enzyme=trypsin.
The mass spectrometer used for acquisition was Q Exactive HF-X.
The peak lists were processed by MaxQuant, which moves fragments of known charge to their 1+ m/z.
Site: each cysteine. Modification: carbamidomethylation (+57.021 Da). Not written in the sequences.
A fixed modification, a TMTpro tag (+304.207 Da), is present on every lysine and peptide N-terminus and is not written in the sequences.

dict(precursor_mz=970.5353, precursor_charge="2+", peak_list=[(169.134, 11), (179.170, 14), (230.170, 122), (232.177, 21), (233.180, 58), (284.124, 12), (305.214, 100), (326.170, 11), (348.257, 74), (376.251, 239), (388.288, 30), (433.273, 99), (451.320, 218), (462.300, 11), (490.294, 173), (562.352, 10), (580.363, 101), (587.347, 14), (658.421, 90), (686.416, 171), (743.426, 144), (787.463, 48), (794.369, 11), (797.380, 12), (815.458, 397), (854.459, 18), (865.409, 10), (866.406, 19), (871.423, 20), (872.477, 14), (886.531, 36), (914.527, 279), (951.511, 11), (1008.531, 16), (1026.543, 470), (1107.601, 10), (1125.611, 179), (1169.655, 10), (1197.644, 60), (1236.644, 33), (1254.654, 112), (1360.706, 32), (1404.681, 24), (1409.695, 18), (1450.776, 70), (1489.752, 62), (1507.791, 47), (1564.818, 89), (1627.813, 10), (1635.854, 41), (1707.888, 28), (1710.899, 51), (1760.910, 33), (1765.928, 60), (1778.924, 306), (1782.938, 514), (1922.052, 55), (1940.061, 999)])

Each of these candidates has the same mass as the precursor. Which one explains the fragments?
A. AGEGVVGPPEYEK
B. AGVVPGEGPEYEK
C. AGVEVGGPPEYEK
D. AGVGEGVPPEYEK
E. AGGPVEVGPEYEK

Best fit: E

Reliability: almost certain
Peaks accounted for:
precursor	1940.061
y6	1026.543
b6	815.458
b7	914.527
b1	376.251
y1	451.320
y7	1125.611
b3	490.294
b5	686.416
y3	743.426
y8	1254.654
y2	580.363
whole tag	305.214
b2	433.273
a5	658.421
y12	1564.818
a1	348.257
y10	1450.776
b12	1489.752
b10	1197.644
a6	787.463
y11	1507.791
a7	886.531
y8-H2O	1236.644
b11	1360.706
y4-H2O	854.459
y6-H2O	1008.531
b4	587.347
y4	872.477
GPE internal	284.124
a3	462.300
PVE internal	326.170
y5-H2O	951.511
a10	1169.655
y7-H2O	1107.601
y2-H2O	562.352